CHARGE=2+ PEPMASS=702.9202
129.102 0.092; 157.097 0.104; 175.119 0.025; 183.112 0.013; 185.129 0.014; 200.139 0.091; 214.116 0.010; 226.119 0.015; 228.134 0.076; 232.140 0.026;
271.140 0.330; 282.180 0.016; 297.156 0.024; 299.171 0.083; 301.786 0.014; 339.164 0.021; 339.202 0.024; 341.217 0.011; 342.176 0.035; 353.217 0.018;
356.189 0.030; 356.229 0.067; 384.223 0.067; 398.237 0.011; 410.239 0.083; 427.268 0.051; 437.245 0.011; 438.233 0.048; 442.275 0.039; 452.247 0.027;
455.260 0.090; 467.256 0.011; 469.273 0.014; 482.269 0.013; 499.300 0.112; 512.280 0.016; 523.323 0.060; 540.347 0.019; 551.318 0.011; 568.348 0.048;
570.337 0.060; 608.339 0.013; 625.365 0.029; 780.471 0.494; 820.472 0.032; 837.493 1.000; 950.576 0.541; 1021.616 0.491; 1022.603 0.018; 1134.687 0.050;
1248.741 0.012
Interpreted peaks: y1 +R at 175.12, y2 +G at 232.14, y4 +PL at 442.28, y5 +G at 499.30, y6 +A at 570.34, y8 +PL at 780.47, y9 +G at 837.49, y10 +L at 950.58, y11 +A at 1021.62, y12 +I at 1134.69, y13 +N at 1248.74, b2 +GV at 157.10, b3 +N at 271.14, b4 +I at 384.22, b5 +A at 455.26, b6 +L at 568.35, b7 +G at 625.37, y5-NH3 at 482.27, y9-NH3 at 820.47, b5-H2O at 437.25, b5-NH3 at 438.23, b6-NH3 at 551.32, b7-NH3 at 608.34, a2 at 129.10, a4 at 356.23, a5 at 427.27, a6 at 540.35, internal IA at 185.13, internal NI-CO at 200.14, internal VN at 214.12, internal AGP at 226.12, internal NI at 228.13, internal PLA at 282.18, internal NIA at 299.17, internal ALGP at 339.20, internal VNIA at 398.24
Interpretation: GVNIALGPLAGPLGR
Certainty: high
Chemical formula: C63H109N19O17
Precursor error: +0.7 ppm
From protein: beta-glucosidase (SMACR_03290, A0A8S9A298)
Precursor neutral mass: 1403.826 Da
Stretches of unproven order: G1-V2, P8-L9, P12-L13

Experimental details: Material from Sordaria macrospora was analysed. Sample details: strain: R19027 (wild type); genotype: wild type; genome: PRJNA391581; material: mycelium; time: 7 days; medium: BMM liquid medium; method: trypsin digestion, pH 8. Protein cleavage by trypsin.